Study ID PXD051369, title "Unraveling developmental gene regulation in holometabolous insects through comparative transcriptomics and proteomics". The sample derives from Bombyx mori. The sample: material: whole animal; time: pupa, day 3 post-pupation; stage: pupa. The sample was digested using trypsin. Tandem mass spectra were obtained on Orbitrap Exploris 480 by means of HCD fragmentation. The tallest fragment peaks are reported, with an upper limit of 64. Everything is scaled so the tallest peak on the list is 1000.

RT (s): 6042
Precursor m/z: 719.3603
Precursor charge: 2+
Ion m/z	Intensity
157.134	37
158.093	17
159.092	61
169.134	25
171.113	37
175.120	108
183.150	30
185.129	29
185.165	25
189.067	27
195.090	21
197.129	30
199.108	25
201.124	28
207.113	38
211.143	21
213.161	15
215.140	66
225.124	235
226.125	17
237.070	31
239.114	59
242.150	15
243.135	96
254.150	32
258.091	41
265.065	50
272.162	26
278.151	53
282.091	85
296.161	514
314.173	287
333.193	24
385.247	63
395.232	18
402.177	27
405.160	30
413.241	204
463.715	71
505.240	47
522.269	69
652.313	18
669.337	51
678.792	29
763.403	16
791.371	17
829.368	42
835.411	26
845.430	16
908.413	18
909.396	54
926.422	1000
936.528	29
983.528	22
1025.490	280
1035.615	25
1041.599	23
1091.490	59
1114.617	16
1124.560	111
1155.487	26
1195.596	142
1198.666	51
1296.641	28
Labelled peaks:
926.422 → y(7)
296.161 → b(3)-H2O
314.173 → b(3)
1025.490 → y(8)
225.124 → b(2)-H2O
413.241 → b(4)
1195.596 → y(10)
1124.560 → y(9)
175.120 → y(1)
243.135 → b(2)
463.715 → y(7)²⁺
522.269 → y(4)
215.140 → a(2)
385.247 → a(4)
909.396 → y(7)-NH3
669.337 → y(5)
505.240 → y(4)-NH3
829.368 → y(6)
258.091 → PC[+57.0215] internal
171.113 → AV internal
254.150 → TAV-H2O internal
405.160 → PC[+57.0215]F internal
197.129 → VP internal
1296.641 → y(11)
272.162 → TAV internal
169.134 → VP-CO internal
652.313 → y(5)-NH3
908.413 → y(7)-H2O
395.232 → b(4)-H2O
158.093 → y(1)-NH3
Rank 1: [+42.0106]-VTAVVPC[+57.0215]FPYSR (0.85); something else (0.15)
Modifications: acetylation on the N-terminus and carbamidomethylation on C7
Formula: C66H100N16O18S
Monoisotopic mass: 1436.7122 Da
Mass error: -4.3 ppm
Bonds covered: 9 of 11
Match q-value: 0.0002
From protein: ribose-phosphate diphosphokinase (733021, Q1HPL4)
Location: 109-120
Taxon: Bombyx mori
Neutral mass: 1436.706 Da
Residues the ladder does not order: P9-S11